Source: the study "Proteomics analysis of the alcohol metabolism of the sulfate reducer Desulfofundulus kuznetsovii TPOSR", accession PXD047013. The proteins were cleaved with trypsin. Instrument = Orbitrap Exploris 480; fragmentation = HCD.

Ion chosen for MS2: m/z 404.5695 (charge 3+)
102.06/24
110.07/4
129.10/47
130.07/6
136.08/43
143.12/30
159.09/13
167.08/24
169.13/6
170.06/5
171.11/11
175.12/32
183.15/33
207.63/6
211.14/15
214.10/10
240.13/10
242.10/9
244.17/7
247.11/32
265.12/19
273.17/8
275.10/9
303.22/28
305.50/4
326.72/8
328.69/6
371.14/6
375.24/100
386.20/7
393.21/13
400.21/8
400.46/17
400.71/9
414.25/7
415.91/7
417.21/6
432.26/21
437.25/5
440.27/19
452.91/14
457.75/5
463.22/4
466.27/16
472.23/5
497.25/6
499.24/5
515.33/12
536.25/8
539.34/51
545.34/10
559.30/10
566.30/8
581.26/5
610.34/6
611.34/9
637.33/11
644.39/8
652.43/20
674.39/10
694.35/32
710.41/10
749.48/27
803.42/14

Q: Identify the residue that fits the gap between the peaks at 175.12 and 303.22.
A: The observed gap, 128.10, agrees with the residue mass of lysine (K), 128.09.

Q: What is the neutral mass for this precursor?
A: 1210.687 Da = 3 × (m/z − 1.00728).

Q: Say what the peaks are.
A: y1 +R 175.12, y2 +K 303.22, y3 +H 440.27, y4 +V 539.34, y5 +I 652.43, y5 2+ 326.72, y6 +P 749.48, y6 2+ 375.24, b4 463.22, b2-H2O 275.10, a1 102.06, a2 265.12, immonium H 110.07, immonium Y 136.08

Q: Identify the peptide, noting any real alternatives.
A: EYGIPIVHKR (prob. 99%)

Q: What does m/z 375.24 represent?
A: Ion: y6 2+. m/z: 375.24. Corresponds to the last 6 residues (PIVHKR), charge 2+.